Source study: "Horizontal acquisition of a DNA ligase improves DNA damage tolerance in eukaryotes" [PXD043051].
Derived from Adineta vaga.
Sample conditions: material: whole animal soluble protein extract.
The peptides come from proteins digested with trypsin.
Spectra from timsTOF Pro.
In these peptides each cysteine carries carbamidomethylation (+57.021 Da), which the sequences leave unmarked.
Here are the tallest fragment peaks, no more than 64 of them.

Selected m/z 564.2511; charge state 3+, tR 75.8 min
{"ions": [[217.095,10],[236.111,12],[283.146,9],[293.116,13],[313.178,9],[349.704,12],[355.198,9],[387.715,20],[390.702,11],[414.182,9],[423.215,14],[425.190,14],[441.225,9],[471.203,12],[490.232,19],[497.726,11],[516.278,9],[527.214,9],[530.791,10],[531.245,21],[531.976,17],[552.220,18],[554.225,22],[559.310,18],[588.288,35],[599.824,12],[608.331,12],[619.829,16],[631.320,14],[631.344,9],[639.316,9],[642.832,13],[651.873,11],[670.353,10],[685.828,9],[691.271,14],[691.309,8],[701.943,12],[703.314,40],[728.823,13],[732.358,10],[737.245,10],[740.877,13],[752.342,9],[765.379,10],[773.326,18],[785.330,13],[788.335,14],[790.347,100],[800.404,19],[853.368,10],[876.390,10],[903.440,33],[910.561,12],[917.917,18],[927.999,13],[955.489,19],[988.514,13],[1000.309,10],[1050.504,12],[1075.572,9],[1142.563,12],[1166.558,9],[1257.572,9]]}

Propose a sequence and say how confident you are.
{"SFYENFLSDFEHR": "90%"}

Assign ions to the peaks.
790.347 = y6, 703.314 = y5, 588.288 = y4, 903.440 = y7, 554.225 = internal-FYEN, 773.326 = y6-NH3, 788.335 = b6, 423.215 = y3-H2O, 728.823 = y11^2+, 1050.504 = y8, 217.095 = b2-H2O, 441.225 = y3, 527.214 = b4

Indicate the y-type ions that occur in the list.
y3, y4, y5, y6, y7, y8 and y11.

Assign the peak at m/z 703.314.
m/z 703.314: y5, the last 5 residues (DFEHR), charge 1+.